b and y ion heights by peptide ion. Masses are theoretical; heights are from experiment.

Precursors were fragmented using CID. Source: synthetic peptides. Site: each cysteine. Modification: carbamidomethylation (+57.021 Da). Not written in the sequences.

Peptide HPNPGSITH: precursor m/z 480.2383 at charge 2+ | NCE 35
156.077   0.23 [y1]
235.119   0.65 [b2]
257.124   0.11 [y2]
295.638   0.04 [b6^2+]
306.161   0.01 [y6^2+]
349.162   0.05 [b3]
352.180   0.01 [b7^2+]
363.182   0.02 [y7^2+]
370.208   0.03 [y3]
402.704   0.06 [b8^2+]
411.709   1.00 [y8^2+]
446.215   0.03 [b4]
457.241   0.24 [y4]
503.236   0.02 [b5]
514.262   0.05 [y5]
590.268   0.04 [b6]
611.315   0.51 [y6]
703.352   0.11 [b7]
725.358   0.49 [y7]
804.400   0.31 [b8]
822.410   0.29 [y8]

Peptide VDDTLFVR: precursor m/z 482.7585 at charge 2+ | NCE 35
175.119   0.13 [y1]
215.103   0.39 [b2]
274.187   0.20 [y2]
318.197   0.01 [y5^2+]
330.130   0.19 [b3]
375.711   0.01 [y6^2+]
421.256   1.00 [y3]
431.177   0.22 [b4]
433.224   0.02 [y7^2+]
534.340   0.50 [y4]
544.261   0.35 [b5]
635.388   0.25 [y5]
691.330   0.08 [b6]
750.414   0.92 [y6]
790.398   0.09 [b7]
865.441   0.21 [y7]

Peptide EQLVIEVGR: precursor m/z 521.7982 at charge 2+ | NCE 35
232.140   0.18 [y2]
258.108   0.05 [b2]
331.209   0.15 [y3]
371.193   0.04 [b3]
393.248   0.03 [y7^2+]
460.251   0.60 [y4]
470.261   0.07 [b4]
573.336   1.00 [y5]
583.345   0.03 [b5]
672.404   0.16 [y6]
712.388   0.01 [b6]
785.488   0.13 [y7]
811.456   0.02 [b7]
913.547   0.01 [y8]

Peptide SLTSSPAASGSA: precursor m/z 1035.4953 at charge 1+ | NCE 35
392.178   0.02 [y5]
560.267   1.00 [y7]
573.288   0.02 [b6]
644.325   0.07 [b7]
647.299   0.18 [y8]
715.362   0.22 [b8]
734.332   0.16 [y9]
802.394   0.28 [b9]
835.379   0.23 [y10]
859.416   0.18 [b10]
946.448   0.63 [b11]
948.463   0.04 [y11]

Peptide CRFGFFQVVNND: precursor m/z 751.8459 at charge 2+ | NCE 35
248.088   0.07 [y2]
317.139   0.05 [b2]
362.131   0.30 [y3]
461.199   0.21 [y4]
464.207   0.04 [b3]
472.216   0.04 [b7^2+]
521.229   0.18 [b4]
560.267   0.12 [y5]
571.284   0.16 [b9^2+]
628.306   0.23 [b10^2+]
668.297   0.27 [b5]
671.831   0.11 [y11^2+]
685.327   0.59 [b11^2+]
688.326   0.14 [y6]
815.366   0.23 [b6]
835.394   0.11 [y7]
943.424   0.39 [b7]
982.463   0.02 [y8]
1039.484   0.02 [y9]
1042.493   0.84 [b8]
1141.561   1.00 [b9]
1186.553   0.05 [y10]
1255.604   0.21 [b10]

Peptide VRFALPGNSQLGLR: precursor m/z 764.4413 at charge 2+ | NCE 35
256.177   0.06 [b2]
288.203   0.01 [y2]
345.224   0.02 [y3]
403.245   0.03 [b3]
458.309   0.05 [y4]
471.262   0.10 [y9^2+]
474.282   0.07 [b4]
527.804   0.03 [y10^2+]
563.322   0.02 [y11^2+]
586.367   0.03 [y5]
587.366   0.35 [b5]
592.333   0.02 [b11^2+]
620.844   0.03 [b12^2+]
636.857   0.02 [y12^2+]
673.399   0.06 [y6]
677.385   0.02 [b13^2+]
684.419   0.02 [b6]
714.907   0.03 [y13^2+]
741.441   0.04 [b7]
787.442   0.02 [y7]
844.464   0.05 [y8]
855.484   0.05 [b8]
941.516   1.00 [y9]
942.516   0.49 [b9]
1054.600   0.12 [y10]
1070.574   0.07 [b10]
1125.637   0.13 [y11]
1183.658   0.08 [b11]
1240.680   0.05 [b12]
1272.706   0.33 [y12]
1353.764   0.12 [b13]

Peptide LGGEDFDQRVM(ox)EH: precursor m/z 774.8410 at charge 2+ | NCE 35
285.119   0.11 [y2]
432.155   0.11 [y3]
472.204   0.16 [b5]
531.223   0.11 [y4]
539.243   0.11 [y8^2+]
596.756   0.16 [y9^2+]
661.278   0.11 [y10^2+]
687.324   0.21 [y5]
689.788   0.47 [y11^2+]
697.306   0.11 [b12^2+]
718.299   0.37 [y12^2+]
734.299   1.00 [b7]
815.383   0.74 [y6]
930.410   0.21 [y7]
1018.459   0.21 [b9]
1077.478   0.32 [y8]
1117.527   0.37 [b10]
1192.505   0.11 [y9]
1264.563   0.26 [b11]
1393.605   0.47 [b12]

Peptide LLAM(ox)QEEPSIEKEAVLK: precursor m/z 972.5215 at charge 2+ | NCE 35
298.213   0.01 [b3]
359.265   0.02 [y3]
430.302   0.06 [y4]
445.248   0.03 [b4]
557.329   0.03 [y10^2+]
559.345   0.03 [y5]
573.307   0.03 [b5]
621.851   0.01 [y11^2+]
687.440   0.12 [y6]
702.349   0.06 [b6]
750.401   0.07 [y13^2+]
757.874   0.02 [b13^2+]
793.393   0.07 [b14^2+]
816.483   0.08 [y7]
823.919   0.15 [y14^2+]
831.392   0.18 [b7]
842.927   0.08 [b15^2+]
859.438   0.43 [y15^2+]
899.469   0.11 [b16^2+]
915.979   0.12 [y16^2+]
928.444   0.16 [b8]
929.567   0.07 [y8]
1015.477   0.04 [b9]
1016.599   0.04 [y9]
1113.651   1.00 [y10]
1128.561   0.07 [b10]
1242.694   0.28 [y11]
1257.603   0.08 [b11]
1371.737   0.21 [y12]
1385.698   0.02 [b12]
1499.795   0.08 [y13]
1514.741   0.06 [b13]
1585.778   0.04 [b14]
1646.831   0.02 [y14]
1684.846   0.17 [b15]
1797.930   0.06 [b16]

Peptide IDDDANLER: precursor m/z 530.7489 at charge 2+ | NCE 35
175.119   0.13 [y1]
229.118   0.26 [b2]
304.162   0.20 [y2]
344.145   0.08 [b3]
359.180   0.02 [y6^2+]
417.246   0.29 [y3]
459.172   0.14 [b4]
474.207   0.06 [y8^2+]
602.326   0.26 [y5]
644.252   0.06 [b6]
717.353   0.21 [y6]
757.336   0.06 [b7]
832.380   1.00 [y7]
886.379   0.06 [b8]
947.406   0.39 [y8]

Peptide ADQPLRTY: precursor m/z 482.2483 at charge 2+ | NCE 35
182.081   0.23 [y1]
187.071   0.09 [b2]
283.129   0.21 [y2]
315.130   0.26 [b3]
341.188   0.02 [b6^2+]
389.216   0.20 [y6^2+]
391.711   0.06 [b7^2+]
412.183   0.02 [b4]
439.230   0.19 [y3]
446.730   0.04 [y7^2+]
525.267   0.07 [b5]
552.314   0.04 [y4]
649.367   1.00 [y5]
681.368   0.15 [b6]
777.425   0.11 [y6]
782.416   0.18 [b7]

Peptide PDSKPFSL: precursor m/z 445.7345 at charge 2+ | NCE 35
132.102   0.05 [y1]
213.087   0.33 [b2]
219.134   0.16 [y2]
300.119   0.07 [b3]
336.671   0.08 [b6^2+]
366.202   0.15 [y3]
380.187   0.26 [b7^2+]
428.214   0.21 [b4]
463.255   0.25 [y4]
525.267   0.01 [b5]
591.350   0.08 [y5]
672.335   0.20 [b6]
678.382   1.00 [y6]
759.367   0.22 [b7]
793.409   0.56 [y7]